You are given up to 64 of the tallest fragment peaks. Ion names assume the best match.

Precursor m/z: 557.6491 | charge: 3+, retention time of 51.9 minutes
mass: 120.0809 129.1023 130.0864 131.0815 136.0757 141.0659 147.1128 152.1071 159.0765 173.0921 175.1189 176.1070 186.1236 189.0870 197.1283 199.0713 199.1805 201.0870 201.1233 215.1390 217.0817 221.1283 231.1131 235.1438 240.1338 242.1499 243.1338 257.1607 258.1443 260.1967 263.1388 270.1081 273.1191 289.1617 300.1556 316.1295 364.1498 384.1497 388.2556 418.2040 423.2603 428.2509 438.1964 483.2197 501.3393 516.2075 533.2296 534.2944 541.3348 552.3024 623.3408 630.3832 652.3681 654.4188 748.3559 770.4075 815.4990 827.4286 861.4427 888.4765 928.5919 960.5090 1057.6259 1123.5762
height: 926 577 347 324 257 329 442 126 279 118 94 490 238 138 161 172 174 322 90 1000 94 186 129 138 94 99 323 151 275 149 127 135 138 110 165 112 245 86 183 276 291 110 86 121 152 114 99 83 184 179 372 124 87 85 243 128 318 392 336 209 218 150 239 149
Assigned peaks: y1+ +K 147.1128; y3+ +LQ 388.2556; y4+ +I 501.3393; y5+ +E 630.3832; y7+ +GK 815.4990; y8+ +L 928.5919; y9+ +E 1057.6259; b2+ +LE 243.1338; b3+ +G 300.1556; y1-H2O+ 129.1023; y1-NH3+ 130.0864; y2-H2O+ 257.1607; y2-NH3+ 258.1443; a2+ 215.1390; int. GTN 273.1191; int. ELGK 428.2509
Leading candidate: LEGTNVELGKEILQK 99%
Calculated monoisotopic mass: 1669.9251 Da
Cleavages seen: 9 of 14
Protein's organism: Priestia megaterium
Order not fixed by the main ion series: L1-E2, T4-V6, G9-K10, L13-Q14
Probably mixed in: ASEGFAEYIK (2+), giving b2+ 159.0765; y2+ 260.1967; y3+ 423.2603; y4+ 552.3024; y5+ 623.3408; y6+ 770.4075; y7+ 827.4286

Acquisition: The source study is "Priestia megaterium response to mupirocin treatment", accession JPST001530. The sample is from Priestia megaterium NBRC 15308 = ATCC 14581. The sample: strain: NBRC 15308 (ATCC 14581). Digestion enzyme: trypsin. The spectra were recorded on Q Exactive.